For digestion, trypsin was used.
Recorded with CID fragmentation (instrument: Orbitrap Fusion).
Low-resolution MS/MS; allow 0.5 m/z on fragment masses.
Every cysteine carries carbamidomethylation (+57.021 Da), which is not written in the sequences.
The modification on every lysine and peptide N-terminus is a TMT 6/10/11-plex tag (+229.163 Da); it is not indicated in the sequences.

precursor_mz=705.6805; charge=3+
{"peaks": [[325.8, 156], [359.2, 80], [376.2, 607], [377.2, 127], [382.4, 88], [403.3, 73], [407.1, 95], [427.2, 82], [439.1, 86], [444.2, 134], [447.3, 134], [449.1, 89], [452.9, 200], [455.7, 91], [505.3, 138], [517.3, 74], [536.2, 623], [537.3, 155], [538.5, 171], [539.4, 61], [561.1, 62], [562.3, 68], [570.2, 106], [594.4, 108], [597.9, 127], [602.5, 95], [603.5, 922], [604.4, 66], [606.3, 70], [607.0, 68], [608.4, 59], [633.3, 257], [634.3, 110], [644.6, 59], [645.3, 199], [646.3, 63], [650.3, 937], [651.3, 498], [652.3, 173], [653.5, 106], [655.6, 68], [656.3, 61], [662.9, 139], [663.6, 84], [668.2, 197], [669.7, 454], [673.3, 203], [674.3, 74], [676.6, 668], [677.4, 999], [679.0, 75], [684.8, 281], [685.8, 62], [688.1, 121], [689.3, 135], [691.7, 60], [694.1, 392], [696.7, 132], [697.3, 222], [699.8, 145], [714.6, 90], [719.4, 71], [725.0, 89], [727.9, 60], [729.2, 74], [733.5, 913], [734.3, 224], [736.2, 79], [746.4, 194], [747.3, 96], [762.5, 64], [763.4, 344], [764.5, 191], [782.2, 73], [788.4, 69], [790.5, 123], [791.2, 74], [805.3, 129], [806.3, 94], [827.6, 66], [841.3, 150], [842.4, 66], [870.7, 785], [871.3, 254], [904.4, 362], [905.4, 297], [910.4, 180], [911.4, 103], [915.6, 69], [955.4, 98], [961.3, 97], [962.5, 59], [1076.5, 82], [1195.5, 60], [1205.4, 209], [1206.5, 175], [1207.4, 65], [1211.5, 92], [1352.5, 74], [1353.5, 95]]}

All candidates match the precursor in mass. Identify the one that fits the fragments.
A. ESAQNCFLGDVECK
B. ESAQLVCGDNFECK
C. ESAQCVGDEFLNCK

C; ESAQCVGDEFLNCK.

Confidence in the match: 0.99
Peak identities:
325.8 → y(3)++
359.2 → b(1)
376.2 → y(1)
377.2 → y(1) 13C
382.4 → y(4)++
455.7 → y(5)++
517.3 → b(3)
536.2 → y(2)
537.3 → y(2) 13C
594.4 → b(9)-H2O++
603.5 → b(9)++
606.3 → y(8)++
633.3 → y(3)-NH3
634.3 → y(3)-NH3 13C
645.3 → b(4)
646.3 → b(4) 13C
650.3 → y(3)
651.3 → y(3) 13C
676.6 → b(10)++
699.8 → precursor-H2O+++
733.5 → b(11)++
746.4 → y(4)-NH3
747.3 → y(4)-NH3 13C
763.4 → y(4)
764.5 → y(4) 13C
790.5 → b(12)++
805.3 → b(5)
870.7 → b(13)++
904.4 → b(6)
910.4 → y(5)
911.4 → y(5) 13C
961.3 → b(7)
1076.5 → b(8)
1205.4 → b(9)
1206.5 → b(9) 13C
1211.5 → y(8)
1352.5 → b(10)